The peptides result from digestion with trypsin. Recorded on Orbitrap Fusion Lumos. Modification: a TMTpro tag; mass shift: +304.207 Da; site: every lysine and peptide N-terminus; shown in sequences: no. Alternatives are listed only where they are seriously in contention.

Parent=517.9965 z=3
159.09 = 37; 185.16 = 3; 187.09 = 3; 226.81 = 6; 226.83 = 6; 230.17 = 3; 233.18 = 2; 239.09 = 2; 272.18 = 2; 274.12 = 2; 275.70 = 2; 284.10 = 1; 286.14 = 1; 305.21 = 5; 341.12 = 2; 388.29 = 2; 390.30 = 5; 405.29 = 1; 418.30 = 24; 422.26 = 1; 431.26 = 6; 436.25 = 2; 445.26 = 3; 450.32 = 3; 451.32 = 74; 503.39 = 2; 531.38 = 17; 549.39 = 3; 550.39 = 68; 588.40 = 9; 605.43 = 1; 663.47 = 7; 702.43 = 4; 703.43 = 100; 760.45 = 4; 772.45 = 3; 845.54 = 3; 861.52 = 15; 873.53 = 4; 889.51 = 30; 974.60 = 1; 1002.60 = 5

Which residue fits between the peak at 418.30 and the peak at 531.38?
The gap is 113.08, which matches leucine or isoleucine (L/I), residue mass 113.08.

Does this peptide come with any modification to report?
Negative.

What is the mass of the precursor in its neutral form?
1550.968 Da [(m/z − 1.00728) × 3].

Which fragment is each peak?
451.32 is y(1) | 550.39 is y(2) | 275.70 is y(2)²⁺ | 663.47 is y(3) | 418.30 is b(1) | 531.38 is b(2) | 588.40 is b(3) | 703.43 is b(4) | 889.51 is b(5) | 1002.60 is b(6) | 390.30 is a(1) | 503.39 is a(2) | 861.52 is a(5) | 974.60 is a(6) | 286.14 is int. IGD | 159.09 is W immonium | 305.21 is tag ion

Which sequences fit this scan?
  LIGDWLVK (prob. 99%)

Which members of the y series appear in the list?
y1, y2 and y3.